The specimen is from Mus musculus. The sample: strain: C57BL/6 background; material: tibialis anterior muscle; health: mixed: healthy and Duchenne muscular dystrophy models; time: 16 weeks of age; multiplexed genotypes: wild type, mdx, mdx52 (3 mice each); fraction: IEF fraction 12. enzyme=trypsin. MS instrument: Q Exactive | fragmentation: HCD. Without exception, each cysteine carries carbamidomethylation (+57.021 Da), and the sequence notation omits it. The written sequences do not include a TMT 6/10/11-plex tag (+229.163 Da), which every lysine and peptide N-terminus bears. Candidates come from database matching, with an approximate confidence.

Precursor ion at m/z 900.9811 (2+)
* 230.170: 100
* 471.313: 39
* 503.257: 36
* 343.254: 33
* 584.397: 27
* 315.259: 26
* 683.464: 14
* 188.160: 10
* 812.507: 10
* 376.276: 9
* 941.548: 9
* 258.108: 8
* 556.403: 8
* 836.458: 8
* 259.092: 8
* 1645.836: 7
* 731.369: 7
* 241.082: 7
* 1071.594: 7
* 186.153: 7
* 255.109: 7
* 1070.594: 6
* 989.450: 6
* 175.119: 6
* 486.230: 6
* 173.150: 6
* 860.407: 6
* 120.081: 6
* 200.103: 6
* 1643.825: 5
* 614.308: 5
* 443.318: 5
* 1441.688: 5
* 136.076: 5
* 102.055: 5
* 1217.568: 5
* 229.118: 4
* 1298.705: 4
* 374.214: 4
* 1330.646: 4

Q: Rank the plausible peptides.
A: IQLVEEELDRAQE (confidence 0.99)

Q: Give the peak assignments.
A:
Imm-E	102.055
int AQ	200.103
int VE	229.118
intact tag	230.170
y2-H2O	258.108
y2-NH3	259.092
a1	315.259
b1	343.254
a2	443.318
b2	471.313
y4-NH3	486.230
y4	503.257
a3	556.403
b3	584.397
b4	683.464
y6	731.369
b5	812.507
y7	860.407
b6	941.548
y8	989.450
b7	1070.594
b7+i	1071.594
y10	1217.568
b9	1298.705
y11	1330.646
y12-NH3	1441.688

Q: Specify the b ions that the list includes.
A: b1, b2, b3, b4, b5, b6, b7 and b9.

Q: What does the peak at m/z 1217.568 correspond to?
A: That's y10 at m/z 1217.568, in other words the last 10 residues (VEEELDRAQE), charge 1+.

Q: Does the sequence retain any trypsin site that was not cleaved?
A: 1 missed: after R10.

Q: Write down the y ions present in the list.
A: y4, y6, y7, y8, y10 and y11.